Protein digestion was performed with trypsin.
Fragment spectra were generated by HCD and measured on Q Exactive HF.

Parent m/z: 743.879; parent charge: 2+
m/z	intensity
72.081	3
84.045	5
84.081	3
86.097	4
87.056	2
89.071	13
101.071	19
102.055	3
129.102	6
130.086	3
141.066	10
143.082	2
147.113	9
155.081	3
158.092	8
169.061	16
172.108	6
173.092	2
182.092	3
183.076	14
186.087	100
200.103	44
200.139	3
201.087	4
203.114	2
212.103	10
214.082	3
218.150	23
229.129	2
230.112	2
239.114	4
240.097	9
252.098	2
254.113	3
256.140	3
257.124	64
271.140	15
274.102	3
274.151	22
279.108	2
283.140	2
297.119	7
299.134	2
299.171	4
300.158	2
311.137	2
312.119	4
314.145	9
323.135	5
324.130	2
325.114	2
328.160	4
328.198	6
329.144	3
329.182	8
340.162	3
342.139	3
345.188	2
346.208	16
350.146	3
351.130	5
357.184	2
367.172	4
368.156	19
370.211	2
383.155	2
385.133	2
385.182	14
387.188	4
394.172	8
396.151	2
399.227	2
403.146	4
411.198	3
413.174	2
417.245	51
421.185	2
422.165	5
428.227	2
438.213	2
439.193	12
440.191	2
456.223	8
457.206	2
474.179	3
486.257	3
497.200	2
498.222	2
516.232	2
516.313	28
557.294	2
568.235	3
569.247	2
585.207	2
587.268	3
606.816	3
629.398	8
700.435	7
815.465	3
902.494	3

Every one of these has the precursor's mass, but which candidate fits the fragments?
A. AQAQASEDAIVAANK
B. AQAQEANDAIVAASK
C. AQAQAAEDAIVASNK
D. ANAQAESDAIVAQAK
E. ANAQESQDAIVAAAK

Best fit: D

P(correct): 0.99
Fragment annotation: 72.081 immonium V; 84.045 immonium E-H2O; 84.081 immonium K-NH3; 86.097 immonium L/I; 87.056 immonium N; 101.071 immonium Q; 102.055 immonium E; 129.102 y1-H2O; 130.086 y1-NH3; 147.113 y1; 158.092 a2; 169.061 b2-NH3; 172.108 int. AQ-CO; 173.092 int. AE-CO; 183.076 int. AE-H2O; 186.087 b2; 200.103 int. AQ; 200.139 y2-H2O; 201.087 int. AE; 218.150 y2; 229.129 a3; 239.114 b3-H2O; 240.097 b3-NH3; 257.124 b3; 271.140 int. AQA; 274.102 int. SDA; 299.171 int. VAQ; 311.137 int. QAE-H2O; 314.145 int. NAQ; 328.198 y3-H2O; 329.144 int. QAE; 329.182 y3-NH3; 346.208 y3; 367.172 b4-H2O; 368.156 b4-NH3; 370.211 int. VAQA; 385.182 b4; 387.188 int. SDAI; 399.227 y8-H2O++; 403.146 int. AESD; 417.245 y4; 428.227 a5; 438.213 b5-H2O; 439.193 b5-NH3; 456.223 b5; 516.313 y5; 568.235 b6-NH3; 606.816 y12-H2O++; 629.398 y6; 700.435 y7; 815.465 y8; 902.494 y9